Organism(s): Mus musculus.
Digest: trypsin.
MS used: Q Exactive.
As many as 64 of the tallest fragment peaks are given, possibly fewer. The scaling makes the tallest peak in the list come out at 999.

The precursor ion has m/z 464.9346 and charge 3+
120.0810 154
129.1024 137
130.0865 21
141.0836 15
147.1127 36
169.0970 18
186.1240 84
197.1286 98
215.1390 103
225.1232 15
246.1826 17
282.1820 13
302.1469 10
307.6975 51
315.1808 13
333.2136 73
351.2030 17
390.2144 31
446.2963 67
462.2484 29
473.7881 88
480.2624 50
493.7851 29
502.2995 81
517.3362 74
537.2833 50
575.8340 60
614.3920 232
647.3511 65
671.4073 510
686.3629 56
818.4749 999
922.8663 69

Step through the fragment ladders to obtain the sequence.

Precursor m/z 464.9346 at 3+ works out to 1391.782 Da neutral mass.

Stepping through the y ions from the C-terminus, beginning from water plus a proton (19.018):
y1 147.1127: +128.0949 = K
y2 246.1826: +99.0699 = V
y3 333.2136: +87.0310 = S
y4 446.2963: +113.0827 = L/I
y5 517.3362: +71.0399 = A
y6 614.3920: +97.0558 = P
y7 671.4073: +57.0153 = G
y8 818.4749: +147.0676 = F
From the last y ion to the intact peptide (MH+): 574.31 = a gap (residues unknown)

Sequence with mass gaps: [574.31]FGPALSVK. Any L could be I.

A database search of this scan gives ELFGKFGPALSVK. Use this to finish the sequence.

574.31: ELFGK, 574.311 by calculation
Peptide mass: 1391.781 Da (calculated).

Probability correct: 99%
Peak labels:
- 147.1127: y1 +K
- 246.1826: y2 +V
- 333.2136: y3 +S
- 446.2963: y4 +L
- 517.3362: y5 +A
- 614.3920: y6 +P
- 307.6975: y6++
- 671.4073: y7 +G
- 818.4749: y8 +F
- 473.7881: y9++ +K
- 502.2995: y10++ +G
- 575.8340: y11++ +F
- 129.1024: y1-H2O
- 130.0865: y1-NH3
- 493.7851: y10-NH3++
- 225.1232: b2-H2O
- 215.1390: a2
- 169.0970: internal PA
- 186.1240: internal GK
- 282.1820: internal PAL
- 390.2144: internal GKFG
- 480.2624: internal FGKF
- 120.0810: F immonium